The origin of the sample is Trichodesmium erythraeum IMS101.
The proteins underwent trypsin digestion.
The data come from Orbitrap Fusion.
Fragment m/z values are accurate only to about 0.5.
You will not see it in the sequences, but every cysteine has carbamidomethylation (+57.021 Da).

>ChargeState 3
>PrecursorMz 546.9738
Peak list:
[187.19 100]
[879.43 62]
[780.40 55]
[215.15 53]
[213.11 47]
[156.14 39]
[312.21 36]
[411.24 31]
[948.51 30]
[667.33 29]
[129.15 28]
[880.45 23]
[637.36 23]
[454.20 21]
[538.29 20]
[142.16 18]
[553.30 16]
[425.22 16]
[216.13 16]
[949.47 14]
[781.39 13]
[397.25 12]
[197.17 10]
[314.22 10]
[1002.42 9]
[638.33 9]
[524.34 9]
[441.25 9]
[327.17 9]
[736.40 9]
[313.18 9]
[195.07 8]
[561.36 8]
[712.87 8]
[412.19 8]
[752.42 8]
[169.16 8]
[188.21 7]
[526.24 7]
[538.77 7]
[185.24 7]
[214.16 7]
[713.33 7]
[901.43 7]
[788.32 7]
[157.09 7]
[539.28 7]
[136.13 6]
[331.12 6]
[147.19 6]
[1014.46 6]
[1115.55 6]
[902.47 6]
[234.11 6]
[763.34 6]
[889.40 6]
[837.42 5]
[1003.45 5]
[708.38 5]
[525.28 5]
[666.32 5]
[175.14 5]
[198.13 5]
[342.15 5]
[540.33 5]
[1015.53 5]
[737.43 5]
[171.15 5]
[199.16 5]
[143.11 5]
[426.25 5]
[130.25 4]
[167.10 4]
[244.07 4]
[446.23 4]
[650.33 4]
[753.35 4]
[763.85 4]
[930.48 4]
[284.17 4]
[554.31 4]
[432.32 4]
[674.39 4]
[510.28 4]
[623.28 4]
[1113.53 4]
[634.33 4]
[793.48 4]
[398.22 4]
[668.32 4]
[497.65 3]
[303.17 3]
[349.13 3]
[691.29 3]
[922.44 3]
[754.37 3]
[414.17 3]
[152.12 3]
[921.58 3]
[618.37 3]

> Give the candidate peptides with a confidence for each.
ITSSSSKPVDLIVVGH
Certainty: 99%

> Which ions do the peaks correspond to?
156.14 = y1; 187.19 = a2; 195.07 = y2-H2O or b4++; 197.17 = b2-H2O; 213.11 = y2; 215.15 = b2; 284.17 = b3-H2O; 312.21 = y3; 411.24 = y4; 412.19 = y4 isotope; 524.34 = y5; 637.36 = y6; 638.33 = y6 isotope; 674.39 = b7-NH3; 691.29 = b7; 712.87 = y14++; 752.42 = y7; 753.35 = y7 isotope; 788.32 = b8; 948.51 = y9; 949.47 = y9 isotope; 1002.42 = b10; 1003.45 = b10 isotope; 1115.55 = b11

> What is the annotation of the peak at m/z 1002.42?
m/z 1002.42 represents b10, namely the first 10 residues (ITSSSSKPVD), charge 1+.

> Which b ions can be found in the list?
b2, b7, b8, b10 and b11.

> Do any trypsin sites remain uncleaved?
The peptide contains none.

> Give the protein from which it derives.
Fungal lipase-type domain-containing protein (Tery_3825, Q10Y05), residues 189 to 204.